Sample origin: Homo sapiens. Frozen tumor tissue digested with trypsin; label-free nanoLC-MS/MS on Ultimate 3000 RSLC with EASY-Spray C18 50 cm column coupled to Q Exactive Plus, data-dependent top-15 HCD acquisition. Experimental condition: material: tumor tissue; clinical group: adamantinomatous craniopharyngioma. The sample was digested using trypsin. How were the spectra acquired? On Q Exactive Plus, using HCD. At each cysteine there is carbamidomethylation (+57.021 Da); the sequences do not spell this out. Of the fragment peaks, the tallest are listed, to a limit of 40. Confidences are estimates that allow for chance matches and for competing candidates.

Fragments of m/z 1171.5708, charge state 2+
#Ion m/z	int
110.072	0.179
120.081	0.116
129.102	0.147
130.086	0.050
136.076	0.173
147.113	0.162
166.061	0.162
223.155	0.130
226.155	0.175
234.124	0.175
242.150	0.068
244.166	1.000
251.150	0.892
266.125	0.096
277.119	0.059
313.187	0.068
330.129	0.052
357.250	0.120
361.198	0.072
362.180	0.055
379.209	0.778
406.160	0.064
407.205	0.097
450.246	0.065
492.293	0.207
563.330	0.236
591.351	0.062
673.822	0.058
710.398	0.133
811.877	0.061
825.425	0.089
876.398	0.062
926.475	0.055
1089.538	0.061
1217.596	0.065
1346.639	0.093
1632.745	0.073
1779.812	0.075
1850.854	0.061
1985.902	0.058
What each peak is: 147.113 -> y1 | 244.166 -> y2 | 357.250 -> y3 | 591.351 -> y5 | 1632.745 -> y13 | 1779.812 -> y14 | 1850.854 -> y15 | 251.150 -> b2 | 379.209 -> b3 | 492.293 -> b4 | 563.330 -> b5 | 710.398 -> b6 | 825.425 -> b7 | 926.475 -> b8 | 1089.538 -> b9 | 1217.596 -> b10 | 1346.639 -> b11 | 673.822 -> b11++ | 811.877 -> b13++ | 876.398 -> b14++ | 1985.902 -> b16 | 129.102 -> y1-H2O | 130.086 -> y1-NH3 | 226.155 -> y2-H2O | 361.198 -> b3-H2O | 362.180 -> b3-NH3 | 223.155 -> a2 | 242.150 -> QL internal | 266.125 -> HQ internal | 277.119 -> EF internal | 313.187 -> QLA internal | 330.129 -> EEA internal | 406.160 -> EFE internal | 450.246 -> HQLA internal | 110.072 -> H immonium | 120.081 -> F immonium | 136.076 -> Y immonium
Best hit: LHQLAFDTYQEFEEAYIPK, probability 0.99
Modifications: none
Formula: C110H156N24O33
Error: +0.2 ppm
Share of listed intensity explained: 93%
Cleavages seen: 15 of 18
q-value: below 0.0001
Measured neutral mass: 2341.127 Da
Order taken from the database: L1-H2, F12-E13, A15-Y16